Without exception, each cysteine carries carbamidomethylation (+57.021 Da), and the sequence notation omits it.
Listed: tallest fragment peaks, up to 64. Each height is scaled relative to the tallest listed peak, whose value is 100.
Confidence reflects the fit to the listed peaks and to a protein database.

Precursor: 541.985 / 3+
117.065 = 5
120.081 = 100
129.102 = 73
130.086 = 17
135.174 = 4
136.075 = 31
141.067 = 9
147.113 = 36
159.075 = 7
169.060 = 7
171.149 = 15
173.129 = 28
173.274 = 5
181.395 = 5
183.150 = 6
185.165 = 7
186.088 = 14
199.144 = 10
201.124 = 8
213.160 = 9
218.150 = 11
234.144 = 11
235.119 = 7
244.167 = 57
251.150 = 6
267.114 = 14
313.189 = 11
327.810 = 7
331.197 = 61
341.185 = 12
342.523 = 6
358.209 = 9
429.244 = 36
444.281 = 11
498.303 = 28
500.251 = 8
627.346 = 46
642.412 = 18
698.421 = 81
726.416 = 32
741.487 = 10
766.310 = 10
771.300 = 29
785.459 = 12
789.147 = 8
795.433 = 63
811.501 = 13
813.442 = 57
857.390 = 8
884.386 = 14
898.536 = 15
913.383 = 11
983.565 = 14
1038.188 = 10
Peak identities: 129.102 -> y(1)-18, 130.086 -> y(1)-17, 147.113 -> y(1), 173.129 -> SI-28 internal, 185.165 -> VI-28 internal, 186.088 -> AN internal, 201.124 -> SI internal, 213.160 -> VI internal, 244.167 -> y(2), 341.185 -> y(3)-17, 358.209 -> y(3), 429.244 -> y(4), 498.303 -> b(4), 627.346 -> b(5), 698.421 -> y(7), 726.416 -> b(6), 795.433 -> b(7)-18, 811.501 -> y(8), 813.442 -> b(7), 898.536 -> y(9)
Rank 1: LRIDEVSIGVIANPK
Est. probability: 0.99
PTMs: none; Monoisotopic mass: 1622.9356 Da; Explained intensity: 56%; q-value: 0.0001; Residues the ladder does not order: L1-D4, G9-I11
Probable co-eluting peptide: HEGFGADGLVVVLPSK [z=3] - 234.144 -> y(2), 331.197 -> y(3), 444.281 -> y(4), 741.487 -> y(7), 884.386 -> b(9)

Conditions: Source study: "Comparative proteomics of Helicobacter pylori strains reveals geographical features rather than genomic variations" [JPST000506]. Experimental condition: organism: Helicobacter pylori. Digestion: trypsin.